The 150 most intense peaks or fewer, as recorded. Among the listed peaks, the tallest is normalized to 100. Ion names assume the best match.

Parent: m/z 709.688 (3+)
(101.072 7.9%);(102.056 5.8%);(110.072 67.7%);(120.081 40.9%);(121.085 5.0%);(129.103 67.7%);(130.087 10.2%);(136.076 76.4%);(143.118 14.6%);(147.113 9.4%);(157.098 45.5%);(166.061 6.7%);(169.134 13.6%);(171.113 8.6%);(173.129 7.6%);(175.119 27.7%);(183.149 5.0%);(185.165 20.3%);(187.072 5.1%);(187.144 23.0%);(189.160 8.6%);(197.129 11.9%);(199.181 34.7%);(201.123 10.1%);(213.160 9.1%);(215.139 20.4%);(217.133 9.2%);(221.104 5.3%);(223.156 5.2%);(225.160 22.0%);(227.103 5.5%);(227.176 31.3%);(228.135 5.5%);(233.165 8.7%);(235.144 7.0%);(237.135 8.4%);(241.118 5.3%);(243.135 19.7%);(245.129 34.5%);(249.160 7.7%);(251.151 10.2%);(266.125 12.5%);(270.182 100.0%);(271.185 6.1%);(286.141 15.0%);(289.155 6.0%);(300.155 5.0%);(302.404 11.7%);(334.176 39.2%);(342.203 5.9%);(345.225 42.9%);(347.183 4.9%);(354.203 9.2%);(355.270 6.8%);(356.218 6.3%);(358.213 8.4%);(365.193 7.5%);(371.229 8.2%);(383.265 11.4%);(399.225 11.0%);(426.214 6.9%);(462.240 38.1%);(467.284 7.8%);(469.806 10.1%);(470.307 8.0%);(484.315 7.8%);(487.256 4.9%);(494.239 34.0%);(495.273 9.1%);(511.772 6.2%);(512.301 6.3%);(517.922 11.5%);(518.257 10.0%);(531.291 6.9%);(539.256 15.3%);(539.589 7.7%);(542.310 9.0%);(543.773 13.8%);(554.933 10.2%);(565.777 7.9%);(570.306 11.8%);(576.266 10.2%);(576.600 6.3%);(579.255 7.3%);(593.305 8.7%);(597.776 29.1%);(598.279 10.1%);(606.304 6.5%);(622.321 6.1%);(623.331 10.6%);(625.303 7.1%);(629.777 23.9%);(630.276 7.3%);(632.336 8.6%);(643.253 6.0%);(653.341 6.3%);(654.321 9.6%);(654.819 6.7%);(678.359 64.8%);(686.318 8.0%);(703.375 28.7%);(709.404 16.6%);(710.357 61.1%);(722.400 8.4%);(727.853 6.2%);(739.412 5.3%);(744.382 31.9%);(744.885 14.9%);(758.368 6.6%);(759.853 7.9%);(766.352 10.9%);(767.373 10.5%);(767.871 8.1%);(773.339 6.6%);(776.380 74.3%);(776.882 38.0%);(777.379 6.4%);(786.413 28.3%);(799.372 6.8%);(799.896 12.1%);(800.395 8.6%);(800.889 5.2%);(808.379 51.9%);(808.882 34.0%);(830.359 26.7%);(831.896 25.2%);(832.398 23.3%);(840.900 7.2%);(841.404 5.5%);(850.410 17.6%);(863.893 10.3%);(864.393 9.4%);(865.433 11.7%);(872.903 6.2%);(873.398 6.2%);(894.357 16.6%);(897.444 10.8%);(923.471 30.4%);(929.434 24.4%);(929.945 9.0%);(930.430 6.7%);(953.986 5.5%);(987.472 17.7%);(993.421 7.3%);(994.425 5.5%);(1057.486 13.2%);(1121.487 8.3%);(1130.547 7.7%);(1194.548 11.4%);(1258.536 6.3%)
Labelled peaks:
175.12 → y1 +R
643.25 → y5
894.36 → y8 +GGH
993.42 → y9 +V
1121.49 → y10 +Q
1258.54 → y11 +H
629.78 → y11^2
686.32 → y12^2 +I
759.85 → y13^2 +F
808.38 → y14^2 +P
872.90 → y15^2 +E
929.43 → y16^2 +L
157.10 → b2 +GV
270.18 → b3 +L
383.27 → b4 +L
579.26 → y5-CH4SO
773.34 → y7-CH4SO
830.36 → y8-CH4SO
1057.49 → y10-CH4SO
1194.55 → y11-CH4SO
597.78 → y11-CH4SO^2
654.32 → y12-CH4SO^2
727.85 → y13-CH4SO^2
776.38 → y14-CH4SO^2
799.37 → y14-H2O^2
840.90 → y15-CH4SO^2
863.89 → y15-H2O^2
897.44 → y16-CH4SO^2
129.10 → a2
355.27 → a4
356.22 → LLE internal
358.21 → PFI internal
365.19 → HQV internal
487.26 → LEPF internal
495.27 → PFIH internal
623.33 → PFIHQ internal
722.40 → PFIHQV internal
101.07 → Imm-Q
102.06 → Imm-E
110.07 → Imm-H
120.08 → Imm-F
121.09 → Imm-F+i
271.19 → b3+i
598.28 → y11-CH4SO^2+i
630.28 → y11^2+i
654.82 → y12-CH4SO^2+i
776.88 → y14-CH4SO^2+i
777.38 → y14-CH4SO^2+2i
808.88 → y14^2+i
841.40 → y15-CH4SO^2+i
864.39 → y15-H2O^2+i
873.40 → y15^2+i
994.43 → y9+i
Leading candidate: GVLLEPFIHQVGGHSSM(ox)M(ox)R
How sure: 0.99
Alternative assignments: none
Molecular formula: C92H147N27O27S2
Calculated mass: 2126.0401 Da
Matched intensity: 41%
Bond coverage: 12 of 18
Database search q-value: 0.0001
From protein: Inositol hexakisphosphate kinase 1 (IP6K1, Q92551)
Residues: 23-41
Organism: Homo sapiens
Order not fixed by the main ion series: G1-V2, G12-H14, S15-M18

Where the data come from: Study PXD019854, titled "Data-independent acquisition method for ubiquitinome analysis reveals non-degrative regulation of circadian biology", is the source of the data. Material from Homo sapiens was analysed. Conditions of this sample: strain: U2OS; material: cells; treatment: MG132 (proteasome inhibitor); dose: 10 µM; time: 4 h; medium: DMEM with 10% fetal bovine serum; extract: diGly (K-ε-GG) antibody enrichment; fraction: pool P1. Enzymatic digestion was performed using trypsin. For these measurements the instrument was Q Exactive and fragmentation was done by HCD.